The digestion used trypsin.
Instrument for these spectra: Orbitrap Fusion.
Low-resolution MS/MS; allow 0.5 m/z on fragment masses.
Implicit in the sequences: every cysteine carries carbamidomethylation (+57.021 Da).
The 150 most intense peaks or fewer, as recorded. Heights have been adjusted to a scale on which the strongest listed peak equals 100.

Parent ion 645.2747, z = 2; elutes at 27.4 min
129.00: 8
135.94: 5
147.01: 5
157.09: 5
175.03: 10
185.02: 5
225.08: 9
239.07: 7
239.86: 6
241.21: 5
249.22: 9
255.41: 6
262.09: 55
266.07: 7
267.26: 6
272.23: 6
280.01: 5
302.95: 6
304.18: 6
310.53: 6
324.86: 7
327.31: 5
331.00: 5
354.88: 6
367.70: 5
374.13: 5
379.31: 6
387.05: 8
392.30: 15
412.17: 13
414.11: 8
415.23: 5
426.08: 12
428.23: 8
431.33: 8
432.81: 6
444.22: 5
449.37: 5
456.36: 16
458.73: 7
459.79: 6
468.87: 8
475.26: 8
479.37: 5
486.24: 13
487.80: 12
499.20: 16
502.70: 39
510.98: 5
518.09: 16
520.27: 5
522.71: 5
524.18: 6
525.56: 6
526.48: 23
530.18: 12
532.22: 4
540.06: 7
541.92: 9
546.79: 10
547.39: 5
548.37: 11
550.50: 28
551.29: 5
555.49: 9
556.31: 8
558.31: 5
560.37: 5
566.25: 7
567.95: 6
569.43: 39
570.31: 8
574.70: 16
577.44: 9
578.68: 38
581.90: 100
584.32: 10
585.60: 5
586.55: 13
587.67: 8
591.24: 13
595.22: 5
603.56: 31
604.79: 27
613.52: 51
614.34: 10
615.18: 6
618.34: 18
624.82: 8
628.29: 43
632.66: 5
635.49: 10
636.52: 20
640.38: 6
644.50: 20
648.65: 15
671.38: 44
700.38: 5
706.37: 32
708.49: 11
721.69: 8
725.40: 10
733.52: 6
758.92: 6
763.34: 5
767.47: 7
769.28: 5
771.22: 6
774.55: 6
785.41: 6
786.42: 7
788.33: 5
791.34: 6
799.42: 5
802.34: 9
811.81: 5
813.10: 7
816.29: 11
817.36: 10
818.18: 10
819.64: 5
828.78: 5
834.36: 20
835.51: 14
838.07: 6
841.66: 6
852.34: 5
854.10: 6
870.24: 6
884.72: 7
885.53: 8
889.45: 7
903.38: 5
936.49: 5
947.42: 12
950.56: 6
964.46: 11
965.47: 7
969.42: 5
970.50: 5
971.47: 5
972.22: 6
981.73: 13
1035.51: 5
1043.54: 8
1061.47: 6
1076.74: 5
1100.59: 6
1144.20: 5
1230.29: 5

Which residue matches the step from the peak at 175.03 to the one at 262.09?
Gap: 87.06 | Match: serine (S) | Residue mass: 87.03

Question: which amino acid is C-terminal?
It is arginine (R).

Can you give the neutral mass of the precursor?
First m/z − 1.00728, then × 2: 1288.535 Da.

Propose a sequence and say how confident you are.
(+42.01)-M(+15.99)EHQDLTDSR (prob. 99%)

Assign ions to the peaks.
175.03 -> y1, 262.09 -> y2, 591.24 -> y5, 706.37 -> y6, 834.36 -> y7, 486.24 -> y8²⁺, 1100.59 -> y9, 456.36 -> b3, 584.32 -> b4, 157.09 -> y1-H2O, 816.29 -> y7-H2O, 566.25 -> b4-H2O, 428.23 -> a3, 636.52 -> precursor-H2O²⁺

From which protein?
MA3 DOMAIN-CONTAINING TRANSLATION REGULATORY FACTOR 2 (MRF2, O80548), residues 1 to 10; the same sequence is also encoded elsewhere (other genes: 2).

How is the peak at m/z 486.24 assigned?
The ion y8²⁺ gives the peak at m/z 486.24; it corresponds to the last 8 residues (HQDLTDSR), charge 2+.

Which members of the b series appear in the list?
b3 and b4.